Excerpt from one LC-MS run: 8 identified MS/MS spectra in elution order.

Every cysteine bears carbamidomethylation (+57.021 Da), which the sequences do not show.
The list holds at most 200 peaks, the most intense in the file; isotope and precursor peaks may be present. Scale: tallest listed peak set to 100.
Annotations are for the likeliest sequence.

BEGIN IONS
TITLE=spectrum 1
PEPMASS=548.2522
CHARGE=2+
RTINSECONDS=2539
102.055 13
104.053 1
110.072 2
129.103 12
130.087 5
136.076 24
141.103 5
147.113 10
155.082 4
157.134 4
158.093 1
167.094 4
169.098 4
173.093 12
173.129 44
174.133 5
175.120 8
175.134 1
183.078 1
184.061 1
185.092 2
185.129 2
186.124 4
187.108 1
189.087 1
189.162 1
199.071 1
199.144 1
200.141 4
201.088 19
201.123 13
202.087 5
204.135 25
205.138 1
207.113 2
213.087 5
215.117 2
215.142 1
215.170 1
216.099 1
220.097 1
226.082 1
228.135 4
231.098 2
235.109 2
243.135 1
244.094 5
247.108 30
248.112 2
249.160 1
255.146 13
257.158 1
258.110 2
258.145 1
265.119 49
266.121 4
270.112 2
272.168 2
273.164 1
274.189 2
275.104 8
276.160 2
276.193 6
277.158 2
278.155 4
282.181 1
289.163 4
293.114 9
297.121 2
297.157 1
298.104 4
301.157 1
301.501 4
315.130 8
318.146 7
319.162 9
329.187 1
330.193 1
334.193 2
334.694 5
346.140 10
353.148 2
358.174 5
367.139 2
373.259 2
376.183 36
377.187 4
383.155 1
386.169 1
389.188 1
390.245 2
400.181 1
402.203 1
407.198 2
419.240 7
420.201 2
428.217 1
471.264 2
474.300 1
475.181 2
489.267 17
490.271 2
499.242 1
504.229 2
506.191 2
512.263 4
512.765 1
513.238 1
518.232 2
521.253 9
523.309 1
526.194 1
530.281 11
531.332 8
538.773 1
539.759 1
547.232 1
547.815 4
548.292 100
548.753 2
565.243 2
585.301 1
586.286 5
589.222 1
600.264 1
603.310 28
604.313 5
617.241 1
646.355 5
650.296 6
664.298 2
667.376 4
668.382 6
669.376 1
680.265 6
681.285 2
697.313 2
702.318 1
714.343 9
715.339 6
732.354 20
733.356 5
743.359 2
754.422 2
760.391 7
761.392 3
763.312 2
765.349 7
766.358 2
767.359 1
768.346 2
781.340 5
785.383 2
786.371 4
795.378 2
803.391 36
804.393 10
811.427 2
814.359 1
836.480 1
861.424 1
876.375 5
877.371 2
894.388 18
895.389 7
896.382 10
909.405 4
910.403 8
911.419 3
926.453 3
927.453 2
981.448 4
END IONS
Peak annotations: 102.06: a1, 129.10: y1-H2O, 130.09: y1-NH3, 136.08: Y immonium, 147.11: y1, 173.09: internal AE-CO, 183.08: internal AE-H2O, 186.12: y2-H2O, 187.11: y2-NH3, 200.14: internal NI-CO, 201.09: internal AE, 204.14: y2, 205.14: y2+i, 207.11: internal YA-CO, 216.10: internal EN-CO, 226.08: internal EN-H2O, 228.14: internal NI, 235.11: internal YA, 244.09: internal EN, 265.12: a2, 266.12: a2+i, 275.10: b2-H2O, 293.11: b2, 297.12: internal AEN-H2O, 315.13: internal AEN, 319.16: y3, 346.14: b3-H2O, 358.17: y4-H2O, 376.18: y4, 377.19: y4+i, 400.18: internal NIGD, 402.20: y8(2+), 428.22: internal AENI, 475.18: b4-H2O, 489.27: y5, 490.27: y5+i, 585.30: y6-H2O, 586.29: y6-NH3, 589.22: b5-H2O, 603.31: y6, 604.31: y6+i, 714.34: y7-H2O, 732.35: y7, 733.36: y7+i, 785.38: y8-H2O, 786.37: y8-NH3, 803.39: y8, 804.39: y8+i
Assignment: EYAENIGDGK [very strong]
Formula: C46H70N12O19
Cleavages seen: 8 of 9

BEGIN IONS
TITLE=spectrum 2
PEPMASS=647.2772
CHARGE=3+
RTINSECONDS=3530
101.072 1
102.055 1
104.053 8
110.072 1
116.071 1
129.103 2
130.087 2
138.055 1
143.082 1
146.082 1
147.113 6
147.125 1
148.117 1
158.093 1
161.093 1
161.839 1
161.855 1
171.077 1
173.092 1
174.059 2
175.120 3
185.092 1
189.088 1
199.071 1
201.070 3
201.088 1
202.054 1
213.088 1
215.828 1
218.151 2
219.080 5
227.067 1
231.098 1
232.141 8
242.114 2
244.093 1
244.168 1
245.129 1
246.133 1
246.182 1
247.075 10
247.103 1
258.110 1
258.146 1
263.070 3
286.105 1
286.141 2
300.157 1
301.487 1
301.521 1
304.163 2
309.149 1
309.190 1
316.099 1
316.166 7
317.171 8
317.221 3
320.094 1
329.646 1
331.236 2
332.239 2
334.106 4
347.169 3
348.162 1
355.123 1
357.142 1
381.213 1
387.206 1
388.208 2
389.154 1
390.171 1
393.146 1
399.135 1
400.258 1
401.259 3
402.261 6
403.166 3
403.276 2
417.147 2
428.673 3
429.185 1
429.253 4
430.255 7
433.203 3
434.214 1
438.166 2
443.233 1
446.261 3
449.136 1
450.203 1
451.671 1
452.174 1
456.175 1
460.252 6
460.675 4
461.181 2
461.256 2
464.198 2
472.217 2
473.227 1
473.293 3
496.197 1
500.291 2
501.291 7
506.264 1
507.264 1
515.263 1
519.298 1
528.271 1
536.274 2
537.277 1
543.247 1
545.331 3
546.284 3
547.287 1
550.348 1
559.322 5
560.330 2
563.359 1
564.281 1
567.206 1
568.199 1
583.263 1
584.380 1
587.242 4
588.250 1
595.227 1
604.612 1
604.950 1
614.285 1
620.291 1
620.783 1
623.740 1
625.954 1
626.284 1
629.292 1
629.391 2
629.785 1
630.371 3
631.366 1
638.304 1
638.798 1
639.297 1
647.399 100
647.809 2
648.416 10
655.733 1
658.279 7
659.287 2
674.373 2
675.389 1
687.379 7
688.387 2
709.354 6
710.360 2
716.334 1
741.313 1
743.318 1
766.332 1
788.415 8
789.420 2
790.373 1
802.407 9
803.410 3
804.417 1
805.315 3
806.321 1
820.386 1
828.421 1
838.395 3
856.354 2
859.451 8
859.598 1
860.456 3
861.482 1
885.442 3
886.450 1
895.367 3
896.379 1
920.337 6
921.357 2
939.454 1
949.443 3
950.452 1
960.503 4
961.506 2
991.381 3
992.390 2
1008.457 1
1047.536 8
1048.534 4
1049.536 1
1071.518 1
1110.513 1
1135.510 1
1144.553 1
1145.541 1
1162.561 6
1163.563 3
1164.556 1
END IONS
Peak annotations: 102.06: E immonium, 104.05: M immonium, 158.09: y1-NH3, 175.12: y1, 232.14: y2, 244.09: internal DGA, 286.14: internal LDG, 320.09: internal M[Oxidation]DG, 329.65: b6(2+), 347.17: y3, 449.14: internal DAM[Oxidation]D, 451.67: b8-H2O(2+), 452.17: b8-H2O(2+)+i, 460.25: y4, 460.68: b8(2+), 461.18: b8(2+)+i, 461.26: y4+i, 472.22: b4, 496.20: b9(2+), 559.32: y5, 560.33: y5+i, 587.24: b5, 588.25: b5+i, 655.73: b12(2+), 658.28: b6, 659.29: b6+i, 687.38: y7, 688.39: y7+i, 741.31: b7-CH4SO, 802.41: y8, 803.41: y8+i, 804.42: y8+2i, 805.32: b7, 806.32: b7+i, 885.44: y9-CH4SO, 886.45: y9-CH4SO+i, 920.34: b8, 949.44: y9, 950.45: y9+i, 991.38: b9, 992.39: b9+i, 1135.51: y11
Assignment: RDAEDAM[Oxidation]DAM[Oxidation]DGAVLDGR [very strong]
Formula: C74H122N24O33S2
Cleavages seen: 14 of 17
Likely co-fragmented peptide: MDSTANEVEAVK/2 at m/z 647.31, with 147.11: y1, 246.18: y2, 247.08: b2, 317.22: y3, 334.11: b3, 446.26: y4, 545.33: y5, 674.37: y6, 788.42: y7, 859.45: y8, 960.50: y9, 1047.54: y10, 1162.56: y11

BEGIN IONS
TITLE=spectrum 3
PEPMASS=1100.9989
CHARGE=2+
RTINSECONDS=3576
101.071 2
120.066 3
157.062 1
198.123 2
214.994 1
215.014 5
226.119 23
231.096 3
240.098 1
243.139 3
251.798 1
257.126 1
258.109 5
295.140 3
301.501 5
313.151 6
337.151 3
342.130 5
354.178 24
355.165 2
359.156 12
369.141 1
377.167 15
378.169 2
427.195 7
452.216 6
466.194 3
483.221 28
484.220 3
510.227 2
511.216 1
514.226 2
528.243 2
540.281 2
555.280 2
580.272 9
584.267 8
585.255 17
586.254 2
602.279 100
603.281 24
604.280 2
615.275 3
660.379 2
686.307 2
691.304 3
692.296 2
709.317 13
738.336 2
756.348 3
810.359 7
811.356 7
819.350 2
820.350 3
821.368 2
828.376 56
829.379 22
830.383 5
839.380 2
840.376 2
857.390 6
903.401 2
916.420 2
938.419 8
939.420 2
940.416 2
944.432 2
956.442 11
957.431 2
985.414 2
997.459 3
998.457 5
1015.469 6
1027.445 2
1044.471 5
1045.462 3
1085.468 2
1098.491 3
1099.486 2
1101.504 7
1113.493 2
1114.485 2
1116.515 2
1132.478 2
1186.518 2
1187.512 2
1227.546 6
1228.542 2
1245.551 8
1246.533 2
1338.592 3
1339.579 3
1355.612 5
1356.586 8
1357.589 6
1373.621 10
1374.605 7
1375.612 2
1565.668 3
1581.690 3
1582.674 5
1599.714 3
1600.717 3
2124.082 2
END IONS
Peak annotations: 101.07: Q immonium, 120.07: y1, 198.12: internal PQ-CO, 226.12: internal PQ, 231.10: y2-H2O, 240.10: internal EQ-H2O, 243.14: b2, 257.13: internal QQ, 258.11: internal EQ, 295.14: internal SPQ-H2O, 313.15: internal SPQ, 354.18: internal PQQ, 359.16: y3-H2O, 377.17: y3, 378.17: y3+i, 427.20: internal PQSN, 452.22: internal QPEP, 483.22: internal EPQQ, 484.22: internal EPQQ+i, 528.24: internal PQSNT, 555.28: b5, 580.27: internal PEPQQ, 584.27: y5-H2O, 585.26: y5-NH3, 586.25: y5-NH3+i, 602.28: y5, 603.28: y5+i, 604.28: y5+2i, 615.28: internal PQSNTS, 709.32: internal PEPQQE, 738.34: b7-H2O, 756.35: b7, 810.36: y7-H2O, 811.36: y7-H2O+i, 828.38: y7, 829.38: y7+i, 830.38: y7+2i, 839.38: b8-H2O, 840.38: b8-NH3, 857.39: b8, 938.42: y8-H2O, 939.42: y8-H2O+i, 940.42: y8-H2O+2i, 944.43: b9, 956.44: y8, 997.46: b10-H2O, 998.46: b10-NH3, 1015.47: b10, 1085.47: y9, 1098.49: b11-H2O, 1099.49: b11-H2O+i, 1116.52: b11, 1186.52: y10, 1187.51: y10+i, 1227.55: b12-H2O, 1228.54: b12-H2O+i, 1245.55: b12, 1355.61: b13-H2O, 1356.59: b13-NH3, 1357.59: b13-NH3+i, 1373.62: b13, 1581.69: b15-H2O, 1582.67: b15-NH3, 1599.71: b15, 1600.72: b15+i
Assignment: IESPQSNTSATEQPEPQQET [very strong]
Formula: C89H141N25O40
Cleavages seen: 12 of 19

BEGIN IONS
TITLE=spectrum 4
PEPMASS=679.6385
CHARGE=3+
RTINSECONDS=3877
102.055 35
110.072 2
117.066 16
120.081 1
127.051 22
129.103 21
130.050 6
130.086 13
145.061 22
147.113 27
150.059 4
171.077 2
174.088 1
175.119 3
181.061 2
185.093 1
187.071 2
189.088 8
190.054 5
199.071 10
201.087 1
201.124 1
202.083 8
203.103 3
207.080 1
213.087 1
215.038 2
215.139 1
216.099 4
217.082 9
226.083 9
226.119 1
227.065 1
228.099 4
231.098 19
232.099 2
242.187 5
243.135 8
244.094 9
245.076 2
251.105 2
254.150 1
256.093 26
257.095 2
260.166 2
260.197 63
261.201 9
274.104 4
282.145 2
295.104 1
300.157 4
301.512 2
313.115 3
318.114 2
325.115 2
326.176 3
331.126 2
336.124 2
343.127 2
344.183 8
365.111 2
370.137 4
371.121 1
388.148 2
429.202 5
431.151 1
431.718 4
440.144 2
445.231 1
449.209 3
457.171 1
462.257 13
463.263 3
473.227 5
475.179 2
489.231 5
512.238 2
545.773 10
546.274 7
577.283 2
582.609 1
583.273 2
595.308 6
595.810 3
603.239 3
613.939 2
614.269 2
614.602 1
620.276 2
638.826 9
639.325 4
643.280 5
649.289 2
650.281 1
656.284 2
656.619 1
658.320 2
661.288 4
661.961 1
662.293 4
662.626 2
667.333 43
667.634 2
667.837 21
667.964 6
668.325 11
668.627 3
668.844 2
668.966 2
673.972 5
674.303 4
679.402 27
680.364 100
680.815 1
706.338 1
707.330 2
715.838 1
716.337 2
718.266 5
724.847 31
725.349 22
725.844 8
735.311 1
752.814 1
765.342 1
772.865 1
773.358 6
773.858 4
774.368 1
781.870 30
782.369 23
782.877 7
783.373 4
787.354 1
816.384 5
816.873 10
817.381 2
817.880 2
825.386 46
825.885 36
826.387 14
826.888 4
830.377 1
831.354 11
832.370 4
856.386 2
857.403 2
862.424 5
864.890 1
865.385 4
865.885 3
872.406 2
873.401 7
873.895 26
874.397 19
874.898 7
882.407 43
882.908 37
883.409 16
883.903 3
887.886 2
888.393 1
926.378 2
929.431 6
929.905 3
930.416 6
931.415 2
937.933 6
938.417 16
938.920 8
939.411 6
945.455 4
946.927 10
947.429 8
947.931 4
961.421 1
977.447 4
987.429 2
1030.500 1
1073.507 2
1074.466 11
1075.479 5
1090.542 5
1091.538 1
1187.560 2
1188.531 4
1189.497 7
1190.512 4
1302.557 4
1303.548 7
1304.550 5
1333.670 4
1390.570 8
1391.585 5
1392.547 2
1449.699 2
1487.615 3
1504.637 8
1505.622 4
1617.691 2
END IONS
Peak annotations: 102.06: E immonium, 117.07: a2, 127.05: b2-H2O, 129.10: y1-H2O, 130.09: y1-NH3, 145.06: b2, 147.11: y1, 174.09: internal NS-CO, 189.09: internal SE-CO, 199.07: internal SE-H2O, 202.08: internal NS, 216.10: internal EN-CO, 217.08: internal SE, 226.08: internal EN-H2O, 227.07: internal ED-H2O, 242.19: y2-H2O, 244.09: internal EN, 245.08: internal ED, 256.09: b3-H2O, 257.10: b3-H2O+i, 260.20: y2, 261.20: y2+i, 274.10: b3, 313.12: internal SEN-H2O, 331.13: internal SEN, 370.14: b4-H2O, 371.12: b4-NH3, 388.15: b4, 431.15: internal NSND, 431.72: y7(2+), 445.23: y4-NH3, 457.17: b5-H2O, 462.26: y4, 463.26: y4+i, 475.18: b5, 489.23: y8(2+), 545.77: y9(2+), 546.27: y9(2+)+i, 577.28: y5, 595.31: y10(2+), 595.81: y10(2+)+i, 638.83: y11(2+), 639.33: y11(2+)+i, 667.33: y12(2+), 667.84: y12(2+)+i, 715.84: y13-H2O(2+), 716.34: y13-NH3(2+), 724.85: y13(2+), 725.35: y13(2+)+i, 725.84: y13(2+)+2i, 772.87: y14-H2O(2+), 773.36: y14-NH3(2+), 773.86: y14-NH3(2+)+i, 781.87: y14(2+), 782.37: y14(2+)+i, 782.88: y14(2+)+2i, 783.37: y14(2+)+3i, 816.38: y15-H2O(2+), 816.87: y15-NH3(2+), 817.38: y15-NH3(2+)+i, 817.88: y15-NH3(2+)+2i, 825.39: y15(2+), 825.89: y15(2+)+i, 826.39: y15(2+)+2i, 826.89: y15(2+)+3i, 862.42: y7, 873.40: y16-H2O(2+), 873.90: y16-NH3(2+), 874.40: y16-NH3(2+)+i, 874.90: y16-NH3(2+)+2i, 882.41: y16(2+), 882.91: y16(2+)+i, 883.41: y16(2+)+2i, 938.42: y17-NH3(2+), 938.92: y17-NH3(2+)+i, 946.93: y17(2+), 947.43: y17(2+)+i, 947.93: y17(2+)+2i, 977.45: y8, 1073.51: y9-NH3, 1090.54: y9, 1091.54: y9+i, 1333.67: y12
Assignment: GSENSNDGSVLDREDSDLK [very strong]
Formula: C79H129N25O38
Cleavages seen: 15 of 18

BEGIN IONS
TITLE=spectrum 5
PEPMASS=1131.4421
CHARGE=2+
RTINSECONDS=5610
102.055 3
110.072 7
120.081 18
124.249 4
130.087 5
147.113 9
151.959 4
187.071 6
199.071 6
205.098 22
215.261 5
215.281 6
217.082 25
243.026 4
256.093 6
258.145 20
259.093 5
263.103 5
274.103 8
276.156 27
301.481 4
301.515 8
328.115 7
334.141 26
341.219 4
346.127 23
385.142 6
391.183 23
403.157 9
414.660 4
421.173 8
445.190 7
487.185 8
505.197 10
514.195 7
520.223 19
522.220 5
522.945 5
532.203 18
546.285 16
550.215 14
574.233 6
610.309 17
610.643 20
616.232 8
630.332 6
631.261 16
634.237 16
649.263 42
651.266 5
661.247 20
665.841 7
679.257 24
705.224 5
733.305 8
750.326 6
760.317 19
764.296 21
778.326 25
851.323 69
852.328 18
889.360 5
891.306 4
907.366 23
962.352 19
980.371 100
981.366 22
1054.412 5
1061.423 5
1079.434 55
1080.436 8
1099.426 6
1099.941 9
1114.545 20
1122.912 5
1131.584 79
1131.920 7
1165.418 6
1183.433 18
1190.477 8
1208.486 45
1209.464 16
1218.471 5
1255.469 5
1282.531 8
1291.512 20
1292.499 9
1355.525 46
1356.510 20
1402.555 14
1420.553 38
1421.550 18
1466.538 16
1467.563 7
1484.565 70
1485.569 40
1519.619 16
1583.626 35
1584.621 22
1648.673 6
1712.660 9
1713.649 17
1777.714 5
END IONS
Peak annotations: 102.06: E immonium, 120.08: F immonium, 130.09: y1-NH3, 147.11: y1, 187.07: internal GE, 199.07: internal ES-H2O, 205.10: b2, 217.08: internal ES, 256.09: internal GES-H2O, 258.15: y2-H2O, 259.09: internal EE, 274.10: internal GES, 276.16: y2, 328.12: internal ESE-H2O, 334.14: b3, 346.13: internal ESE, 391.18: y3, 403.16: b4-H2O, 421.17: b4, 505.20: internal EVEM[Oxidation], 520.22: y4, 522.22: a5, 532.20: b5-H2O, 550.22: b5, 631.26: y5-H2O, 649.26: y5, 651.27: a6, 661.25: b6-H2O, 679.26: b6, 750.33: a7, 760.32: b7-H2O, 764.30: y6, 778.33: b7, 851.32: y7, 852.33: y7+i, 889.36: b8-H2O, 907.37: b8, 962.35: y8-H2O, 980.37: y8, 981.37: y8+i, 1054.41: b9, 1061.42: y9-H2O, 1079.43: y9, 1080.44: y9+i, 1122.91: p-NH3(2+), 1165.42: b10-H2O, 1183.43: b10, 1190.48: y10-H2O, 1208.49: y10, 1282.53: b11, 1291.51: y11-CH4SO, 1355.53: y11, 1420.55: y12-CH4SO, 1421.55: y12-CH4SO+i, 1466.54: y12-H2O, 1484.57: y12, 1485.57: y12+i, 1583.63: y13, 1584.62: y13+i, 1648.67: y14-CH4SO, 1712.66: y14, 1713.65: y14+i, 1777.71: y15-CH4SO
Assignment: FGESEEVEM[Oxidation]EVESDEEDEK [very strong]
Formula: C91H136N20O45S
Cleavages seen: 17 of 18

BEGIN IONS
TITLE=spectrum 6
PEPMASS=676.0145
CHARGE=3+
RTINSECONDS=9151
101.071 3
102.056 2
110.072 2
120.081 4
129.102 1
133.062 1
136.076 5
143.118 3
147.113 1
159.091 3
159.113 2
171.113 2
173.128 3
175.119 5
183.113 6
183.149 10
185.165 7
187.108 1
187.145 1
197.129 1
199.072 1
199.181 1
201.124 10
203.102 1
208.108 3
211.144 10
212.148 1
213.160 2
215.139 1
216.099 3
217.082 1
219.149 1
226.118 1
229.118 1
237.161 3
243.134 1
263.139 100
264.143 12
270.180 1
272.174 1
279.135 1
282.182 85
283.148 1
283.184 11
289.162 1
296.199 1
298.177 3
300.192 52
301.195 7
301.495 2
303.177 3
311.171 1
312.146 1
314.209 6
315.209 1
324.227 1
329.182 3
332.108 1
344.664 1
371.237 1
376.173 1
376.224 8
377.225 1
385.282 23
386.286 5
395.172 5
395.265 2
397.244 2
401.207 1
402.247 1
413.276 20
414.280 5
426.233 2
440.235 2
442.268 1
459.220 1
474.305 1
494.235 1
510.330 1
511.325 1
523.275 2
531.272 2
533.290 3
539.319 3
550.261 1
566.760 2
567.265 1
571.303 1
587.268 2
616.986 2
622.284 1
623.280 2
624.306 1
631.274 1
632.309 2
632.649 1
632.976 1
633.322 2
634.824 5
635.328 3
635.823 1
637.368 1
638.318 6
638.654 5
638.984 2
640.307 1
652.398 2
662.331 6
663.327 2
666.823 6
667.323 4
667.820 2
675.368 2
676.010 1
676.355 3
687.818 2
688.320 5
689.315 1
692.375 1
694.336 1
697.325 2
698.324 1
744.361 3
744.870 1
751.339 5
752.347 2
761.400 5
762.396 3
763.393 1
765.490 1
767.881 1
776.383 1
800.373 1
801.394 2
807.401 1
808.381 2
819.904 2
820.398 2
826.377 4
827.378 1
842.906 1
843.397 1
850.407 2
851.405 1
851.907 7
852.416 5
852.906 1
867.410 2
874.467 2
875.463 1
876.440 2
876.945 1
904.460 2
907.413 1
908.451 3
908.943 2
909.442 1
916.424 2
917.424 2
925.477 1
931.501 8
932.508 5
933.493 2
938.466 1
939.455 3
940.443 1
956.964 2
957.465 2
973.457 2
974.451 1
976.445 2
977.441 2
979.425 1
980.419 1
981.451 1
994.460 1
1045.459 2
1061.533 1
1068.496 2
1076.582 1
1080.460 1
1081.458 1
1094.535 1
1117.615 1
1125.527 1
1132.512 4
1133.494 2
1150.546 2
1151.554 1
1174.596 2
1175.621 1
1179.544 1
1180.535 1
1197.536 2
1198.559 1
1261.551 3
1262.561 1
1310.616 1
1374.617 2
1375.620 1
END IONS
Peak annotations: 101.07: Q immonium, 102.06: E immonium, 110.07: H immonium, 175.12: y1, 183.15: a2, 211.14: b2, 212.15: b2+i, 303.18: y2, 324.23: b3, 344.66: y5(2+), 401.21: y6(2+), 440.24: y3, 511.33: a5, 523.28: y4-CH4SO, 539.32: b5, 566.76: y9(2+), 567.27: y9(2+)+i, 587.27: y4, 631.27: y10(2+), 638.32: y16(3+), 638.65: y16(3+)+i, 638.98: y16(3+)+2i, 652.40: b6, 676.01: p(3+), 687.82: y11(2+), 688.32: y5, 744.36: y12(2+), 765.49: b7, 801.39: y6, 808.38: y13(2+), 819.90: y14-CH4SO(2+), 842.91: y14-H2O(2+), 843.40: y14-NH3(2+), 851.91: y14(2+), 852.42: y14(2+)+i, 908.45: y15(2+), 916.42: y7, 917.42: y7+i, 956.96: y16(2+), 957.47: y16(2+)+i, 1045.46: y8, 1132.51: y9, 1261.55: y10, 1262.56: y10+i, 1374.62: y11, 1375.62: y11+i
Assignment: LPLSQLLESEDLTM[Oxidation]HQR [strong]
Formula: C86H144N24O30S
Cleavages seen: 16 of 16

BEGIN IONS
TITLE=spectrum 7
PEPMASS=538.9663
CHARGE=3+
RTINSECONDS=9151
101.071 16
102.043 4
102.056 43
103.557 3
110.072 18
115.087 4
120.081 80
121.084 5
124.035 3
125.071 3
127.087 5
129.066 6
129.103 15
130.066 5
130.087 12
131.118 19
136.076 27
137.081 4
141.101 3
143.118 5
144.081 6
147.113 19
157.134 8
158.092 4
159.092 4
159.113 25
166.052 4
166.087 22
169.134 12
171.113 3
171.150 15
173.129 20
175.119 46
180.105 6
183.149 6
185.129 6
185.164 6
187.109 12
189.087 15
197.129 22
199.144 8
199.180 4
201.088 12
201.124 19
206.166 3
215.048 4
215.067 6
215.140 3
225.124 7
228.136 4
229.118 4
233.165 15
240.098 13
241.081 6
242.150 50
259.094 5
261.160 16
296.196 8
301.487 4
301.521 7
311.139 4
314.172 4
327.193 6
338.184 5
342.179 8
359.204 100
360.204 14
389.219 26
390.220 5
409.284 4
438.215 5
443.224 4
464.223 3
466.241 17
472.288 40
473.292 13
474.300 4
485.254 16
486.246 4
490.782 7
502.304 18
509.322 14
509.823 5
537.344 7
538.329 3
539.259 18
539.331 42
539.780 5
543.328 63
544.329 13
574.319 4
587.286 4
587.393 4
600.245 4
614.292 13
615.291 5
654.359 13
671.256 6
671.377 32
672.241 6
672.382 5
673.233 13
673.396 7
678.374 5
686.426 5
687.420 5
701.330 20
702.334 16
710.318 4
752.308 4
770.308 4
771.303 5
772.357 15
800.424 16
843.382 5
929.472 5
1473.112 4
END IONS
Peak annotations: 101.07: Q immonium, 102.06: E immonium, 120.08: F immonium, 121.08: F immonium+i, 157.13: internal LA-CO, 158.09: y1-NH3, 175.12: y1, 180.11: y3(2+), 185.13: internal LA, 201.09: internal AE, 225.12: b2-NH3, 228.14: y4-NH3(2+), 233.17: internal FI-CO, 241.08: internal EE-H2O, 242.15: b2, 259.09: internal EE, 261.16: internal FI, 314.17: internal LAE, 327.19: y6-H2O(2+), 342.18: y3-NH3, 359.20: y3, 360.20: y3+i, 389.22: b3, 390.22: b3+i, 472.29: y4, 473.29: y4+i, 474.30: y4+2i, 502.30: b4, 543.33: y5, 544.33: y5+i, 654.36: y6-NH3, 678.37: y12-H2O(2+), 686.43: b6, 800.42: y7, 929.47: y8
Assignment: LQFILAEEQALPSR [very strong]
Formula: C73H119N19O22
Cleavages seen: 9 of 13

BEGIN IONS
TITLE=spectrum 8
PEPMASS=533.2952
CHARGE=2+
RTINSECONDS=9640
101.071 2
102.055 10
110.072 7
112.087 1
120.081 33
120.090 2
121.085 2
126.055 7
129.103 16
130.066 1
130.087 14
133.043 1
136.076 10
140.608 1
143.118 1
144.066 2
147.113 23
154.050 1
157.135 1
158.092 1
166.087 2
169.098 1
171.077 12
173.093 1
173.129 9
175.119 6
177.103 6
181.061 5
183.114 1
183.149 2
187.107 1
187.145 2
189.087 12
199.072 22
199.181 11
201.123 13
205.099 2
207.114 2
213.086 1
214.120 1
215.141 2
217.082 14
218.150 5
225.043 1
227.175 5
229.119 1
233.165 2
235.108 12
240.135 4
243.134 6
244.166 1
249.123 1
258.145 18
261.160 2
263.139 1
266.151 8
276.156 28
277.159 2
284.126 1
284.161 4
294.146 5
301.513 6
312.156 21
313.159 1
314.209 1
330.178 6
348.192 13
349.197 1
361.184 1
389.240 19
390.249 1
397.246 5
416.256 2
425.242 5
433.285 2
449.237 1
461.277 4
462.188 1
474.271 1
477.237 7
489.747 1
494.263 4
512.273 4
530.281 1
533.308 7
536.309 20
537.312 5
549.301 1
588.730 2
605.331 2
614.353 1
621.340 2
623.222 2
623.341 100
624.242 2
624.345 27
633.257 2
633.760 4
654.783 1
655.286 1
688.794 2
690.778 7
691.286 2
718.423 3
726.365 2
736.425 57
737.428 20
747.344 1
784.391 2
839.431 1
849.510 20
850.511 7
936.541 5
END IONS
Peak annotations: 102.06: a1, 120.08: F immonium, 121.09: F immonium+i, 129.10: y1-H2O, 130.09: y1-NH3, 147.11: y1, 173.13: internal SL-CO, 183.11: internal SL-H2O, 189.09: a2, 199.07: b2-H2O, 199.18: internal LL-CO, 201.12: internal SL, 207.11: internal SF-CO, 215.14: internal IE-CO, 217.08: b2, 227.18: internal LL, 233.17: internal FI-CO, 235.11: internal SF, 243.13: internal IE, 258.15: y2-H2O, 261.16: internal FI, 276.16: y2, 277.16: y2+i, 312.16: b3-H2O, 313.16: b3-H2O+i, 314.21: internal SLL, 348.19: internal LSF, 349.20: internal LSF+i, 389.24: y3, 416.26: y7-H2O(2+), 425.24: b4-H2O, 461.28: internal LLSF, 477.24: internal SFIE, 512.27: b5-H2O, 530.28: b5, 536.31: y4, 537.31: y4+i, 605.33: y5-H2O, 623.34: y5, 624.35: y5+i, 736.43: y6, 737.43: y6+i, 849.51: y7, 850.51: y7+i, 936.54: y8
Assignment: ESLLSFIEK [very strong]
Formula: C49H80N10O16
Cleavages seen: 8 of 8

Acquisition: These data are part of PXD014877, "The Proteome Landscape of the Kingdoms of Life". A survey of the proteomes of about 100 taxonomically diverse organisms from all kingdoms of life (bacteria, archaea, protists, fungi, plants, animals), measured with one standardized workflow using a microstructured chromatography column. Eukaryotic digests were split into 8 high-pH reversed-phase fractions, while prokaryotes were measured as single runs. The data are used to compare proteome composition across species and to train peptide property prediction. Conditions of this sample: organism: Gallus gallus; fraction: high-pH fraction 7. The peptides result from digestion with trypsin. The fragmentation method was HCD, and the measurements were made on Q Exactive.